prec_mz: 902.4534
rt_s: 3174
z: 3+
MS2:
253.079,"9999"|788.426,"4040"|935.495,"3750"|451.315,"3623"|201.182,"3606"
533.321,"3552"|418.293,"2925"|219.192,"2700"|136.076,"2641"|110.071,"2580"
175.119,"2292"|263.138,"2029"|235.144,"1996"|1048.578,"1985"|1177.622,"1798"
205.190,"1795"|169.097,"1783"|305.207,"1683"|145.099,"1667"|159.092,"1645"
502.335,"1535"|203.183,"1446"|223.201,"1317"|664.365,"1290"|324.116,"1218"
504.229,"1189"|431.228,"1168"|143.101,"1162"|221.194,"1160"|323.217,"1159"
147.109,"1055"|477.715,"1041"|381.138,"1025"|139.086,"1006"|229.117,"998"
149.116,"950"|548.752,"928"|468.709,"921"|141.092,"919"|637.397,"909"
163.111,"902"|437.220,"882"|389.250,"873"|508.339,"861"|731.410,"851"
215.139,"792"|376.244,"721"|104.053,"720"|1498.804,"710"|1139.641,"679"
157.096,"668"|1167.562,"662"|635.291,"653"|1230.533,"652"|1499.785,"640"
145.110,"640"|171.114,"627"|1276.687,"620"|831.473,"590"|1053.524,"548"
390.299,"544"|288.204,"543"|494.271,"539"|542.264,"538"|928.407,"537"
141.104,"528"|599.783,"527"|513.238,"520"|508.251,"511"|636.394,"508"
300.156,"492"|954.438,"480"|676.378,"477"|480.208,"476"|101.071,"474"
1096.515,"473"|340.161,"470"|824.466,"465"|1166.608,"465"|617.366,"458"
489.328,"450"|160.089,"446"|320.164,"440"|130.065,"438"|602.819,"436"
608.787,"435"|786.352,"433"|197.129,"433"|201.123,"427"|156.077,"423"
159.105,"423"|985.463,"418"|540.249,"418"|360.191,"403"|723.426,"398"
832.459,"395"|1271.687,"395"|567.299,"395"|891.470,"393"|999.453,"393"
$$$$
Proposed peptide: YVPAPGGQSSANSAAAVEIFGNDITLR
Match confidence: very high
Mods: none
Mass error: -2.7 ppm
Bond coverage: 14 of 26
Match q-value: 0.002
Source protein: Putative basement membrane-specific heparan sulfate proteoglycan core protein isoform X11 (C7M84_005268, A0A3R7SUV3)
Species: Penaeus vannamei
Observed mass: 2704.338 Da
Order not fixed by the main ion series: Y1-V2, P5-A16
Fragment assignments: [(101.071, "imm(Q)"), (136.076, "imm(Y)"), (175.119, "y1"), (235.144, "a2"), (263.138, "b2"), (288.204, "y2"), (300.156, "internal AVE"), (340.161, "internal PGGQ"), (360.191, "b3"), (389.250, "y3"), (431.228, "b4"), (502.335, "y4"), (508.251, "internal PAPGGQ"), (567.299, "b6-H2O"), (617.366, "y5"), (731.410, "y6"), (788.426, "y7"), (935.495, "y8"), (1048.578, "y9"), (1177.622, "y10"), (1276.687, "y11")]

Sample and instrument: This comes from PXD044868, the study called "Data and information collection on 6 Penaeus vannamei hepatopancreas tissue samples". The sample was sourced from Penaeus vannamei. Protease for the digest: trypsin. The peptides were measured on Q Exactive HF.